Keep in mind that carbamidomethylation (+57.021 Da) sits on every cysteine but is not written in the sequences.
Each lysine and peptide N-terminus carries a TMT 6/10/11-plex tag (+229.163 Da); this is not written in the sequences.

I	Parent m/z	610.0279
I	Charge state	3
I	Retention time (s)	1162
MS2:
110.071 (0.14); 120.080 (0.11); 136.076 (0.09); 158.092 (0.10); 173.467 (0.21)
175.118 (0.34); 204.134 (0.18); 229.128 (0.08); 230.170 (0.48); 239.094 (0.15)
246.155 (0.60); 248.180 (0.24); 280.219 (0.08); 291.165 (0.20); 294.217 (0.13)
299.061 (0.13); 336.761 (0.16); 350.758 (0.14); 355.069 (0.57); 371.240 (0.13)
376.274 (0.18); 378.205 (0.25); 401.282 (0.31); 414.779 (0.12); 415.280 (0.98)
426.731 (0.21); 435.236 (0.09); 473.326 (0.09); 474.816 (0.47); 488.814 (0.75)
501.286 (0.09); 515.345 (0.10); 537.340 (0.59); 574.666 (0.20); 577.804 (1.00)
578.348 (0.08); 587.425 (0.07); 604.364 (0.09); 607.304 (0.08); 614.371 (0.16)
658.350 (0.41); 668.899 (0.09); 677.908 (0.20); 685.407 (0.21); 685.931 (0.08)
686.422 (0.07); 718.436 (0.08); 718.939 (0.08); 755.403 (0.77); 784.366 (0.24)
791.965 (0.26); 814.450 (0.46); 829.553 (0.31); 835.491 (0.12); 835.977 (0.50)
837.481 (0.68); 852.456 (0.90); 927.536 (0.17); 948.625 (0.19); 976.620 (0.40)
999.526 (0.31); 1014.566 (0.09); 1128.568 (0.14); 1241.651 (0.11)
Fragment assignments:
| m/z | ion |
|---|---|
| 415.280 | b3²⁺ |
| 852.456 | y8 |
| 755.403 | y7 |
| 488.814 | b4²⁺ |
| 246.155 | y2 |
| 537.340 | b5²⁺ |
| 230.170 | cleaved tag |
| 658.350 | y6 |
| 976.620 | b4 |
| 175.118 | y1 |
| 999.526 | y9 |
| 829.553 | b3 |
| 791.965 | b10²⁺ |
| 378.205 | y7²⁺ |
| 426.731 | y8²⁺ |
| 677.908 | b8²⁺ |
| 948.625 | a4 |
| 1128.568 | y10 |
| 350.758 | b2²⁺ |
| 294.217 | b1²⁺ |
| 1241.651 | y11 |
| 120.080 | F immonium |
| 158.092 | y1-NH3 |
| 668.899 | b8-H2O²⁺ |
| 718.939 | b9-H2O²⁺ iso1 |
| 718.436 | b9-H2O²⁺ |
| 229.128 | y2-NH3 |
| 607.304 | internal-PPPSVE |
| 587.425 | b1 |
Leading candidate: KIEFPPPSVEAR (confidence 0.99)
Modifications: only the fixed ones
Formula: C79[13C]8H140N18[15N]2O22
Theoretical neutral mass: 1827.0660 Da
Explained intensity: 54%
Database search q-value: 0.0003
From protein: 26S proteasome regulatory subunit 8 homolog (CTHT_0007690, G0RYS1)
Protein positions: 297-308
Precursor neutral mass: 1827.062 Da
Residues the ladder does not order: P7-S8, V9-E10

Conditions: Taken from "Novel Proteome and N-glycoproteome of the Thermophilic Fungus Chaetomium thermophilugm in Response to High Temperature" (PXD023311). Taxon: Thermochaetoides thermophila. Peptides were generated by digestion with trypsin. Data were collected with HCD fragmentation on Q Exactive Plus.